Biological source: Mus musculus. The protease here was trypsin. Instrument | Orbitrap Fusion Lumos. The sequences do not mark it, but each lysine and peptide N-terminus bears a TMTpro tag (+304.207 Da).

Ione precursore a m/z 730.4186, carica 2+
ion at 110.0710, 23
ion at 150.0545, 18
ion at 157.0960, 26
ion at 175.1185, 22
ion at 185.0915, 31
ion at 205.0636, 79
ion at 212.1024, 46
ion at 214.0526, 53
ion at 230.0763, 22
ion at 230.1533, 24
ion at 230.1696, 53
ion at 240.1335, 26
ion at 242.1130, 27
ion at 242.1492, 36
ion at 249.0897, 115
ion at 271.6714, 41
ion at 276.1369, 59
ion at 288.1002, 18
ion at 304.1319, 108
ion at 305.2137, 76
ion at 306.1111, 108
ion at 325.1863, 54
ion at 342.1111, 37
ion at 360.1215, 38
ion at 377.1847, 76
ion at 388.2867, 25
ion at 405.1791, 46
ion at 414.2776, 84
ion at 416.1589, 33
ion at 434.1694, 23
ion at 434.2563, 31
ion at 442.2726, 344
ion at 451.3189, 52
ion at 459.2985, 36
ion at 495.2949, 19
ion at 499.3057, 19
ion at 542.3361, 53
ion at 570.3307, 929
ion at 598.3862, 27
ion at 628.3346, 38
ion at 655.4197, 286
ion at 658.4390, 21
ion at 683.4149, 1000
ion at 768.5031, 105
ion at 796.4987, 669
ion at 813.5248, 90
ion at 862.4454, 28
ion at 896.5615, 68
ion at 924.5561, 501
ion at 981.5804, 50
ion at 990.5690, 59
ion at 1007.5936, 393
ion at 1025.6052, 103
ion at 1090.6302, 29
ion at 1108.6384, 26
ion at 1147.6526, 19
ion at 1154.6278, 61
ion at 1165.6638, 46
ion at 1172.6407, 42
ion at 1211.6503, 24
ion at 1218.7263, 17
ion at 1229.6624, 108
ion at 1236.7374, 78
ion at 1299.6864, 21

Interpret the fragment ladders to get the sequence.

The precursor ion at m/z 730.4186 carries charge 2+, so its neutral mass is 1458.823 Da.

Series: b; read from: N-terminus; start: a proton (1.007):
b1 442.2726: +441.2653 = H with the terminal +304.21
b2 570.3307: +128.0581 = Q
b3 683.4149: +113.0842 = L/I
b4 796.4987: +113.0838 = L/I
b5 924.5561: +128.0574 = Q
b6 1025.6052: +101.0491 = T
b7 1172.6407: +147.0355 = M(+15.99)
b8 1229.6624: +57.0217 = G
From the last b ion to the whole peptide (MH+, less water): 212.16 = tentatively L/I + V, order unknown

Reading, N- to C-terminus: HQLLQTM[+15.9949]G(212.16 Da) (unresolved stretches are given as masses). Each L may be isoleucine.

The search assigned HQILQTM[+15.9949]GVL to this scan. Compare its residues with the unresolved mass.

Gap 212.16 -> VL (212.152)
The peptide's calculated mass is 1458.819 Da.

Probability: 0.99
Fragment annotation:
- 442.2726: b(1)+ +H
- 570.3307: b(2)+ +Q
- 683.4149: b(3)+ +I
- 796.4987: b(4)+ +L
- 924.5561: b(5)+ +Q
- 1025.6052: b(6)+ +T
- 1172.6407: b(7)+ +M[+15.9949]
- 1229.6624: b(8)+ +G
- 1007.5936: b(6)-H2O+
- 1108.6384: b(7)-CH4SO+
- 1154.6278: b(7)-H2O+
- 1165.6638: b(8)-CH4SO+
- 1211.6503: b(8)-H2O+
- 414.2776: a(1)+
- 542.3361: a(2)+
- 655.4197: a(3)+
- 768.5031: a(4)+
- 896.5615: a(5)+
- 157.0960: int. GV
- 205.0636: int. M[+15.9949]G
- 242.1492: int. QI
- 249.0897: int. TM[+15.9949]
- 288.1002: int. TM[+15.9949]G-H2O
- 304.1319: int. M[+15.9949]GV
- 306.1111: int. TM[+15.9949]G
- 405.1791: int. TM[+15.9949]GV
- 434.1694: int. QTM[+15.9949]G
- 110.0710: imm(H)
- 305.2137: whole tag